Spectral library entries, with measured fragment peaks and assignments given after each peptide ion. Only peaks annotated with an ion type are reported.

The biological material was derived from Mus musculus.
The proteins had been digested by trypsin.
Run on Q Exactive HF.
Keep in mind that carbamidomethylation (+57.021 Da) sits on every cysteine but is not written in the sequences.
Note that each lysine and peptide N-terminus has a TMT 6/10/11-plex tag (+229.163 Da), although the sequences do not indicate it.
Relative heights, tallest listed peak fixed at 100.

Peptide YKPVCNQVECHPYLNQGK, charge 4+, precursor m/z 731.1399
133.043 13 imm. C(cam)
136.076 15 imm. Y
230.170 100 whole tag
233.128 54 internal PY-CO
261.123 32 internal PY
375.749 21 b(2)^2
376.276 32 y(1)
393.233 12 b(1)
433.297 53 y(2)
473.810 23 b(4)^2
544.329 13 y(3)-NH3
553.825 20 b(5)^2
561.356 26 y(3)
610.847 29 b(6)^2
658.372 13 y(4)-NH3
674.876 92 b(7)^2
675.400 32 y(4)
724.410 32 b(8)^2
750.491 20 b(2)
788.482 37 y(5)
788.931 53 b(9)^2
868.947 13 b(10)^2
951.546 14 y(6)
1048.599 26 y(7)
Conf.: almost certain

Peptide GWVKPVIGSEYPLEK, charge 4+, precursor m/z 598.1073
136.076 100 imm. Y
169.133 20 internal PV-CO
183.149 38 internal PL-CO
197.128 37 internal PV
211.144 13 internal PL
230.170 92 whole tag
358.231 15 y(4)^2
376.275 72 y(1)
465.302 86 b(4)^2
473.271 15 b(2)
487.308 13 y(2)-H2O
505.318 92 y(2)
563.362 68 b(6)^2
618.402 55 y(3)
619.904 32 b(7)^2
648.415 35 b(8)^2
682.926 22 b(9)-H2O^2
691.931 33 b(9)^2
715.455 54 y(4)
756.452 36 b(10)^2
Conf.: almost certain

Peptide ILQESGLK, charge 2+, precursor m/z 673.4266
230.170 100 whole tag
242.150 3 internal LQ
315.259 26 a(1)
343.254 33 b(1)
376.276 22 y(1)
428.343 3 a(2)
456.339 15 b(2)
489.360 5 y(2)
546.382 9 y(3)
556.402 3 a(3)
584.397 11 b(3)
633.414 15 y(4)
685.445 3 a(4)
713.440 8 b(4)
744.446 2 y(5)-H2O
762.456 9 y(5)
800.471 5 b(5)
857.494 6 b(6)
873.489 3 y(6)-NH3
890.515 6 y(6)
942.582 2 a(7)
970.577 2 b(7)
1003.599 11 y(7)
Conf.: almost certain

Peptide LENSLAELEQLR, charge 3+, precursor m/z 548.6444
158.092 24 y(1)-NH3
175.119 57 y(1)
201.087 11 internal AE
215.139 9 internal EL-CO
230.170 77 whole tag
240.098 9 internal EQ-H2O
243.134 12 internal EL
258.109 7 internal EQ
271.176 21 y(2)-NH3
288.203 8 y(2)
314.171 10 internal LAE
315.259 19 a(1)
343.254 41 b(1)
416.261 22 y(3)
472.297 52 b(2)
545.304 33 y(4)
558.344 11 a(3)
586.340 68 b(3)
645.376 41 a(4)
655.361 48 b(4)-H2O
658.388 30 y(5)
673.372 100 b(4)
786.458 12 b(5)
787.431 9 y(6)
857.490 7 b(6)
858.470 52 y(7)
986.537 11 b(7)
Conf.: almost certain

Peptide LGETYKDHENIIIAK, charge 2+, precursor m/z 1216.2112
230.170 100 whole tag
315.259 11 a(1)
343.254 14 b(1)
376.275 40 y(1)
400.275 8 b(2)
447.312 48 y(2)
494.236 5 internal HENI
501.323 6 a(3)
529.318 17 b(3)
560.397 30 y(3)
630.366 11 b(4)
633.360 24 b(7)^2
673.481 20 y(4)
701.889 6 b(8)^2
765.434 7 a(5)
766.410 10 b(9)^2
786.565 6 y(5)
793.430 5 b(5)
823.432 55 b(10)^2
879.975 21 b(11)^2
900.607 7 y(6)
936.516 10 b(12)^2
1122.693 6 a(6)
1150.687 9 b(6)
1166.709 16 y(8)
1265.713 41 b(7)
1402.772 8 b(8)
1645.855 12 b(10)
1730.947 5 a(11)
1758.940 8 b(11)
1872.025 6 b(12)
Conf.: almost certain